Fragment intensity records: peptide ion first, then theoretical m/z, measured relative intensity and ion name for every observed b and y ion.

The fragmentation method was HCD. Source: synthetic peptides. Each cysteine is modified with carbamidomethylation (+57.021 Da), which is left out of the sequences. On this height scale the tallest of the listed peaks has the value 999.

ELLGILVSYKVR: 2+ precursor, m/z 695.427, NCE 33
175.119 / 87 y1
243.134 / 531 b2
274.187 / 44 y2
356.218 / 69 b3
376.227 / 26 y6²⁺
402.282 / 52 y3
413.239 / 277 b4
432.769 / 96 y7²⁺
489.311 / 49 y8²⁺
517.821 / 148 y9²⁺
526.324 / 127 b5
565.346 / 115 y4
574.364 / 263 y10²⁺
630.906 / 28 y11²⁺
639.408 / 33 b6
652.378 / 513 y5
738.476 / 8 b7
751.446 / 598 y6
864.530 / 999 y7
977.614 / 168 y8
1034.636 / 656 y9
1147.720 / 249 y10
1215.735 / 4 b11
1260.804 / 3 y11

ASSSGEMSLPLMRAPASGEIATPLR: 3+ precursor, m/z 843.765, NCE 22
159.076 / 23 b2
333.140 / 19 b4
385.256 / 14 y3
390.162 / 18 b5
486.303 / 20 y4
519.205 / 57 b6
556.309 / 54 y11²⁺
557.341 / 29 y5
650.245 / 66 b7
669.878 / 76 y13²⁺
674.323 / 26 b13²⁺
709.842 / 45 b14²⁺
735.398 / 44 y14²⁺
737.277 / 32 b8
793.887 / 25 b16²⁺
799.467 / 13 y7
837.403 / 26 b17²⁺
840.467 / 999 y16²⁺
850.361 / 103 b9
856.489 / 30 y8
897.009 / 179 y17²⁺
930.435 / 13 b19²⁺
940.525 / 373 y18²⁺
943.521 / 27 y9
986.977 / 13 b20²⁺
1006.045 / 279 y19²⁺
1014.558 / 17 y10
1060.498 / 12 b11
1070.566 / 78 y20²⁺
1099.077 / 130 y21²⁺
1111.611 / 51 y11
1142.593 / 66 y22²⁺
1182.648 / 12 y12
1186.109 / 42 y23²⁺
1229.625 / 11 y24²⁺
1418.677 / 13 b14

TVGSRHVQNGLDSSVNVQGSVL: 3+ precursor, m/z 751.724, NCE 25
132.102 / 70 y1
201.123 / 32 b2
231.170 / 201 y2
503.282 / 108 y5
575.310 / 91 b11²⁺
632.823 / 100 b12²⁺
676.339 / 37 b13²⁺
719.855 / 262 b14²⁺
769.390 / 280 b15²⁺
826.411 / 955 b16²⁺
875.945 / 999 b17²⁺
876.947 / 367 y17²⁺
939.974 / 368 b18²⁺
968.485 / 245 b19²⁺
1012.001 / 493 b20²⁺
1061.535 / 158 b21²⁺

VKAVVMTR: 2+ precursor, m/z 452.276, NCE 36
175.119 / 114 y1
228.171 / 58 b2
276.167 / 25 y2
299.208 / 59 b3
398.276 / 6 b4
402.742 / 48 y7²⁺
407.207 / 59 y3
506.276 / 196 y4
605.344 / 278 y5
676.381 / 999 y6
804.476 / 74 y7